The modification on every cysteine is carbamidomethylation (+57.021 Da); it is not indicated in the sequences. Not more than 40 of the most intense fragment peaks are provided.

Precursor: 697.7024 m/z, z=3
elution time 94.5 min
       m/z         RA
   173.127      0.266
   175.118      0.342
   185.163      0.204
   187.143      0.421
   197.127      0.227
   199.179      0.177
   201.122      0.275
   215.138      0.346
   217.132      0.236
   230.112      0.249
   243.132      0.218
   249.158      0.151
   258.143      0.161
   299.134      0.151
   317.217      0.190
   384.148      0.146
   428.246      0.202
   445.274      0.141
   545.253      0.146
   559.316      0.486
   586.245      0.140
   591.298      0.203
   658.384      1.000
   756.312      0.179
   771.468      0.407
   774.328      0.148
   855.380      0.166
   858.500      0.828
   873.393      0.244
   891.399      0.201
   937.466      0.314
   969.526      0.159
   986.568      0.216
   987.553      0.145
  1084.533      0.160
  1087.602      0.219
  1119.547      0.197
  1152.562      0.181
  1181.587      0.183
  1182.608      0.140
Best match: AGDGTTTSTVLTQSIVNQGIK
Probability: 90%
Other candidates: none in contention
PTMs: none | Elemental formula: C87H151N25O34 | Precursor error: -0.1 ppm | Explained intensity: 62% | Cleavages seen: 8 of 20 | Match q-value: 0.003 | Observed mass: 2090.085 Da | Residues the ladder does not order: A1-V10, T12-Q13, G19-K21
Fragment assignments: 173.127 = internal TV-CO; 187.143 = internal LT-CO; 197.127 = internal LT-H2O; 201.122 = internal TV; 215.138 = internal LT; 230.112 = internal TQ; 317.217 = y3; 384.148 = b5-H2O; 428.246 = y4-NH3; 445.274 = y4; 559.316 = y5; 586.245 = b7-H2O; 658.384 = y6; 771.468 = y7; 774.328 = b9-H2O; 858.500 = y8; 873.393 = b10-H2O; 891.399 = b10; 969.526 = y9-NH3; 1087.602 = y10

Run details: The sample was digested using trypsin. The instrument was Q Exactive.